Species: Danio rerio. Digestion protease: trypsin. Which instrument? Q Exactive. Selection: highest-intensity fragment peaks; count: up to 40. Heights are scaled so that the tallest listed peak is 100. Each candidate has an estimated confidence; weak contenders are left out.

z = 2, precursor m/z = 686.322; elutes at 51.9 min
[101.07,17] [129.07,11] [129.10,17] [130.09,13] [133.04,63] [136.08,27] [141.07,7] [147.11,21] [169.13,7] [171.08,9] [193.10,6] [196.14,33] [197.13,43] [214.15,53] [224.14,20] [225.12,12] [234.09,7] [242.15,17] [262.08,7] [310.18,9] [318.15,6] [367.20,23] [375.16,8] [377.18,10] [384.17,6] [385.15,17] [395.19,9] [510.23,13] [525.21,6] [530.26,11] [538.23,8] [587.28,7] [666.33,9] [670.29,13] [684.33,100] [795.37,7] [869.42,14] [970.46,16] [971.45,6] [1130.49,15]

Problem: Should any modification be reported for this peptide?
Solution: Yes, it carries carbamidomethylation on C3.

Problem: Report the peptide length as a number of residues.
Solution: 12 residues long.

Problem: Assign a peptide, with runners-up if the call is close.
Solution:
1. QLC(+57.02)TGQPGYGYK (99%)

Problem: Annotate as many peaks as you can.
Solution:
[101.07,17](a1) [129.07,11](?) [129.10,17](y1-H2O) [130.09,13](y1-NH3) [133.04,63](immonium C(cam)) [136.08,27](immonium Y) [141.07,7](?) [147.11,21](y1) [169.13,7](?) [171.08,9](?) [193.10,6](?) [196.14,33](?) [197.13,43](?) [214.15,53](a2) [224.14,20](b2-H2O) [225.12,12](b2-NH3) [234.09,7](int C(+57.02)T-CO) [242.15,17](b2) [262.08,7](int C(+57.02)T) [310.18,9](y2) [318.15,6](int PGY) [367.20,23](y3) [375.16,8](int PGYG) [377.18,10](?) [384.17,6](b3-H2O) [385.15,17](b3-NH3) [395.19,9](?) [510.23,13](?) [525.21,6](?) [530.26,11](y4) [538.23,8](int PGYGY) [587.28,7](y5) [666.33,9](?) [670.29,13](b6-H2O) [684.33,100](y6) [795.37,7](y7-NH3) [869.42,14](y8) [970.46,16](y9) [971.45,6](?) [1130.49,15](y10)

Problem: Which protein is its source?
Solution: Peptidyl-prolyl cis-trans isomerase (ppiaa, A0A8M1PHT1), residues 38 to 49.

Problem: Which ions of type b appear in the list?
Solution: b2.

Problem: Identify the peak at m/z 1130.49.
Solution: The ion y10 gives the peak at m/z 1130.49; it corresponds to the last 10 residues (CTGQPGYGYK), charge 1+.

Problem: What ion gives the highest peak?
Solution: That's y6 at m/z 684.33, in other words the last 6 residues (PGYGYK), charge 1+.